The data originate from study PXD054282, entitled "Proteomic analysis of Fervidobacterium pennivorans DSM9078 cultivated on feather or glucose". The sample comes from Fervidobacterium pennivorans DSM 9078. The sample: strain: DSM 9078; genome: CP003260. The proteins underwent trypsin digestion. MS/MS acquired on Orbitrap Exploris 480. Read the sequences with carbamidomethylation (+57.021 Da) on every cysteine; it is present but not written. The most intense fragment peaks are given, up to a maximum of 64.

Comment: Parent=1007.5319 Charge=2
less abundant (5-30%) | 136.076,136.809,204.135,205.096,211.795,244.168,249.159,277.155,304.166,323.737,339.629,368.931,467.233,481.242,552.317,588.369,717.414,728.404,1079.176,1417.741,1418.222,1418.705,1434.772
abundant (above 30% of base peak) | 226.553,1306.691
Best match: YIFGVQPDYTLEGTLIGK [90%]
PTMs: none
Monoisotopic mass: 2013.0459 Da
Explained intensity: 46%
Bond coverage: 6 of 17
Protein: Amino acid/amide ABC transporter substrate-binding protein, HAAT family (Ferpe_0633, H9UB69)
Location: 139-156
Fragment ions: immonium Y 136.076, y2 204.135, int(FG) 205.096, a2 249.159, b2 277.155, int(FGV) 304.166, b4 481.242, y6 588.369, y7 717.414, y12 1306.691